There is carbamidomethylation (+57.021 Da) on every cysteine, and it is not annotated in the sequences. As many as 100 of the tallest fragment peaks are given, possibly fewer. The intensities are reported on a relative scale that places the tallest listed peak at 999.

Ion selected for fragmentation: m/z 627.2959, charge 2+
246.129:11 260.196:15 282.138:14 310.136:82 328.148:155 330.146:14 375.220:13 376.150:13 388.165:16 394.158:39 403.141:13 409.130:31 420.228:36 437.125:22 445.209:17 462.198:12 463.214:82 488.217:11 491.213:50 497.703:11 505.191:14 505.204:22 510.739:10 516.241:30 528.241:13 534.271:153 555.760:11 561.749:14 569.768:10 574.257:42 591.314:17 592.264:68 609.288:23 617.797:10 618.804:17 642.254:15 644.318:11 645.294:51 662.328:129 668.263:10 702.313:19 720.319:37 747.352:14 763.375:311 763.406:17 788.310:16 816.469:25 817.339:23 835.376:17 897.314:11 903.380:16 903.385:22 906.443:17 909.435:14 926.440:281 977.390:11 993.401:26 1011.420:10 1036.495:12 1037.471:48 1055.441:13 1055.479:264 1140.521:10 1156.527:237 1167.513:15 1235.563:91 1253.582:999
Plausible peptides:
#1 PTEYTQNCIK (99%)
Elemental formula: C53H84N14O19S
Calculated mass: 1252.5758 Da
Share of listed intensity explained: 77%
Bonds covered: 8 of 9
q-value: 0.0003
From protein: SapC surface layer protein (CCNA_00215, A0A0H3C4Q7)
Species: Caulobacter vibrioides
Termini: one end was not made by the enzyme
Fragment assignments:
ion	m/z
precursor	1253.582
y6	763.375
y7	926.440
y8	1055.479
y9	1156.527
b3	328.148
y4	534.271
y5	662.328
b3-18	310.136
b5	592.264
b4	491.213
y8-18	1037.471
TEY internal	394.158
b6	720.319
y3	420.228
b7-17	817.339
b6-18	702.313
NCI internal	388.165
y2	260.196
y8^2	528.241
QNC internal	403.141
TEY-18 internal	376.150
y9-18^2	569.768

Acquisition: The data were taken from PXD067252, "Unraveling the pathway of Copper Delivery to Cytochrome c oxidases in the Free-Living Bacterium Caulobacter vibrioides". The specimen is from Caulobacter vibrioides NA1000. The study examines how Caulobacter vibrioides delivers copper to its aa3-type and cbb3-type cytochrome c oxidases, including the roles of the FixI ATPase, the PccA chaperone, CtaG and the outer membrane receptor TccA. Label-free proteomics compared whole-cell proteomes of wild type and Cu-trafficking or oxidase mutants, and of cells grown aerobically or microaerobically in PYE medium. Experimental condition: strain: NA1000; material: whole cells. Peptides were produced with trypsin as the protease. The measurements were made on timsTOF Pro.